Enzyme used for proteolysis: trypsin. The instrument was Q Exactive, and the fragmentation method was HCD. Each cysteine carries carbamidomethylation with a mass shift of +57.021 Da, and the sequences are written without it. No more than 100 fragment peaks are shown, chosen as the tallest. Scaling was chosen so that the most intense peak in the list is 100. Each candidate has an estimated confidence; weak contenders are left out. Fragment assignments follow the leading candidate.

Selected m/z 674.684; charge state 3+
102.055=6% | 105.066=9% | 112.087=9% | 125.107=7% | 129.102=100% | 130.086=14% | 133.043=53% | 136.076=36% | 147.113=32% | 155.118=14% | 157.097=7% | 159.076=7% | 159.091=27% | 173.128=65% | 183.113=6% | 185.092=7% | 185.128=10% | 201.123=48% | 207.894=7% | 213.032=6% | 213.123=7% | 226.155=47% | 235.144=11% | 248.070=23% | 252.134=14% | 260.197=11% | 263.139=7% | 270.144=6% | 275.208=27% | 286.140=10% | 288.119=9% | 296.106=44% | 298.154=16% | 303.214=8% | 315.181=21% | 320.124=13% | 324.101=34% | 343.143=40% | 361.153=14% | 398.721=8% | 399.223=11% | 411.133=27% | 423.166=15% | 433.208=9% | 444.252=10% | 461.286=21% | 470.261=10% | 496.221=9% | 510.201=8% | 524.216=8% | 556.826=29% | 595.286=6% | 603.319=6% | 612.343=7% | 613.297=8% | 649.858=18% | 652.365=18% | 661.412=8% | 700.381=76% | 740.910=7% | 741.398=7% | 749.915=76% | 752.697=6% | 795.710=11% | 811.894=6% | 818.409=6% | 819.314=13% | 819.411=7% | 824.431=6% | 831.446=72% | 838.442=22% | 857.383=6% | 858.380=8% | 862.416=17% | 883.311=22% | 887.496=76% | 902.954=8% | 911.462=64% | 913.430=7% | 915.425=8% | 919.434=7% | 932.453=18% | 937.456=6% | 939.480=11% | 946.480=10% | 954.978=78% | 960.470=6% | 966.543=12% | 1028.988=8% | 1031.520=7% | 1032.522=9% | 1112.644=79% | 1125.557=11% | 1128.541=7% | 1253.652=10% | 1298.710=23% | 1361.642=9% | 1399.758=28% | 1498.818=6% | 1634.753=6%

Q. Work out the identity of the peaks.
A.
m/z 147.113: y1
m/z 275.208: y2
m/z 461.286: y3
m/z 887.496: y7
m/z 444.252: y7++
m/z 1112.644: y9
m/z 556.826: y9++
m/z 1298.710: y11
m/z 649.858: y11++
m/z 1399.758: y12
m/z 700.381: y12++
m/z 1498.818: y13
m/z 749.915: y13++
m/z 831.446: y14++
m/z 911.462: y15++
m/z 954.978: y16++
m/z 201.123: b2
m/z 361.153: b3
m/z 524.216: b4
m/z 1361.642: b12
m/z 129.102: y1-H2O
m/z 130.086: y1-NH3
m/z 612.343: y10-H2O++
m/z 740.910: y13-H2O++
m/z 741.398: y13-NH3++
m/z 902.954: y15-NH3++
m/z 183.113: b2-H2O
m/z 343.143: b3-H2O
m/z 173.128: a2
m/z 496.221: a4
m/z 159.076: internal TG
m/z 226.155: internal PK
m/z 235.144: internal YV-CO
m/z 248.070: internal SC
m/z 263.139: internal YV
m/z 288.119: internal TGE
m/z 296.106: internal CY-CO
m/z 315.181: internal WK
m/z 324.101: internal CY
m/z 411.133: internal SCY
m/z 423.166: internal CYV
m/z 510.201: internal SCYV
m/z 613.297: internal PETVW
m/z 652.365: internal PKPETV
m/z 102.055: Imm-E
m/z 133.043: Imm-C(cam)
m/z 136.076: Imm-Y
m/z 159.091: Imm-W

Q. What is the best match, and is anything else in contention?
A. LSCYVTGEPKPETVWKK, 99%

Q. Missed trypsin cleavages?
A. Count: 1. Location: after K16.

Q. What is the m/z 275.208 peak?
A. m/z 275.208 is labelled y2, which refers to the last 2 residues (KK), charge 1+.